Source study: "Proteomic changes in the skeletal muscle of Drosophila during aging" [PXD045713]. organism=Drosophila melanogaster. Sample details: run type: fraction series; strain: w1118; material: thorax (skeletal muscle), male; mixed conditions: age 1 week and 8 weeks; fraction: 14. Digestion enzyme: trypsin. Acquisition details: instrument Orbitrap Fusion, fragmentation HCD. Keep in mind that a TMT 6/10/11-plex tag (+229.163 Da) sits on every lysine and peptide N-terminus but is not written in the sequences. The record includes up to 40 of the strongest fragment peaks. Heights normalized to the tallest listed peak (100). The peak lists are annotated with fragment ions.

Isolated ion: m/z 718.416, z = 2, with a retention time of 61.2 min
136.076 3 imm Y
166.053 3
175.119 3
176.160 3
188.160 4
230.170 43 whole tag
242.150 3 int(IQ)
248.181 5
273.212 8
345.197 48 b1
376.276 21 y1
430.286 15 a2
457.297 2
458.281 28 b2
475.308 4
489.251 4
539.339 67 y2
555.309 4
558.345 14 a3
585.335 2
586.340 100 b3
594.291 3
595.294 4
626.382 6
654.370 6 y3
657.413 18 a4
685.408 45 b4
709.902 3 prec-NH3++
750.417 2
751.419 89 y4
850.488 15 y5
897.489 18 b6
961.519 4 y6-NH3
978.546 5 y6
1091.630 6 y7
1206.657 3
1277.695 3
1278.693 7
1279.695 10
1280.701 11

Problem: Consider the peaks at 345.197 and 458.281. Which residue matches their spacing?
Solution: The peaks are 113.084 apart, matching leucine or isoleucine (L/I) with residue mass 113.084.

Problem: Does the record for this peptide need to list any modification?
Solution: No reportable modification.

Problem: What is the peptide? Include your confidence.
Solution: DIQVPDYK
Match confidence: 0.99

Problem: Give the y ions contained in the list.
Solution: y1, y2, y3, y4, y5, y6 and y7.

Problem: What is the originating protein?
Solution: IP17715p (Dmel\CG15615, A1ZAJ7), residues 148 to 155.

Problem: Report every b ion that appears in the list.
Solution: b1, b2, b3, b4 and b6.